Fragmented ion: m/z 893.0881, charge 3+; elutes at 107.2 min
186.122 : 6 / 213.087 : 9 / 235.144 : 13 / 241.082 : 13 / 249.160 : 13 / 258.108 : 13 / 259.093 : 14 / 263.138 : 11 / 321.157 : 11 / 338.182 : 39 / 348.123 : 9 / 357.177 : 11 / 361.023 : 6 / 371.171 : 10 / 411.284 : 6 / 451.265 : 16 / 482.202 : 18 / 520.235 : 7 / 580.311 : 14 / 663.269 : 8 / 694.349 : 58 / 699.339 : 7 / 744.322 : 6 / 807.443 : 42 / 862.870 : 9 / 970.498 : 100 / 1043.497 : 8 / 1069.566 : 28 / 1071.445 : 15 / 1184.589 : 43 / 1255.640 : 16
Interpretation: ISMEEPDWTYVAADVYLNELYR (prob. 0.90)
Calculated mass: 2676.2418 Da
Precursor error: +0.3 ppm
Share of listed intensity explained: 82%
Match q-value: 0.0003
Source protein: Ribonucleoside-diphosphate reductase (BG04_1875, A0A0B6AI11)
Residues: 63-84
Precursor neutral mass: 2676.242 Da
Residues whose order the peaks leave open: I1-A12, Y21-R22
Matched peaks:
213.087	PD internal
235.144	YV-CO internal
241.082	EE-H2O internal
258.108	AAD internal
259.093	EE internal
263.138	YV internal
321.157	y2-NH3
338.182	y2
348.123	SME internal
357.177	LNE internal
451.265	y3
580.311	y4
694.349	y5
807.443	y6
970.498	y7
1069.566	y8
1071.445	b9-H2O
1184.589	y9
1255.640	y10

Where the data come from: This one is from Priestia megaterium NBRC 15308 = ATCC 14581. Experimental condition: strain: NBRC 15308 (ATCC 14581). Digestion: trypsin. Spectra were acquired on Q Exactive.